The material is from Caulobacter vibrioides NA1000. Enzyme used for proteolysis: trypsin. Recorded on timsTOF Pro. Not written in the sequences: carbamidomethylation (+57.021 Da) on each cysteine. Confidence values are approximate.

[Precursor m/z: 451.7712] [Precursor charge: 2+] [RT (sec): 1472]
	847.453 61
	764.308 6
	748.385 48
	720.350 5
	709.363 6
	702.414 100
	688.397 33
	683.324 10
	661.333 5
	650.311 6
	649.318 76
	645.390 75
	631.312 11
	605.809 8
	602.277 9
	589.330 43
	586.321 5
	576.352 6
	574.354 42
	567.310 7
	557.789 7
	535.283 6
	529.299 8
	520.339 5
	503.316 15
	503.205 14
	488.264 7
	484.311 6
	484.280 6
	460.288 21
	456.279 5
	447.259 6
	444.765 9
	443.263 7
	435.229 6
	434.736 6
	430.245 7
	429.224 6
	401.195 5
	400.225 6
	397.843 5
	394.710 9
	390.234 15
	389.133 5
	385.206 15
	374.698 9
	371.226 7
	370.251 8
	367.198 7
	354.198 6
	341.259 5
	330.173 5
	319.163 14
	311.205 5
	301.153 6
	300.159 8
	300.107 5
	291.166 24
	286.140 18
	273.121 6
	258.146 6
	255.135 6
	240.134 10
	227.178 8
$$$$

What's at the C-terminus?
K (lysine).

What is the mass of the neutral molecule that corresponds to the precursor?
Subtract 1.00728 from the m/z and multiply the result by 2: 901.528 Da.

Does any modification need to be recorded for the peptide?
Nope.

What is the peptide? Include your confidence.
SLGAAIVSGK (prob. 99%)

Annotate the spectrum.
240.134	b3-H2O+
258.146	b3+
291.166	y3+
371.226	int(AIVS)
390.234	y4+
400.225	b5+
503.316	y5+
574.354	y6+
645.390	y7+
702.414	y8+

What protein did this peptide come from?
GntR-family transcriptional regulator (CCNA_01487, A0A0H3C875), residues 30 to 39.

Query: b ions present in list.
b3 and b5.

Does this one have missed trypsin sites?
Count: 0.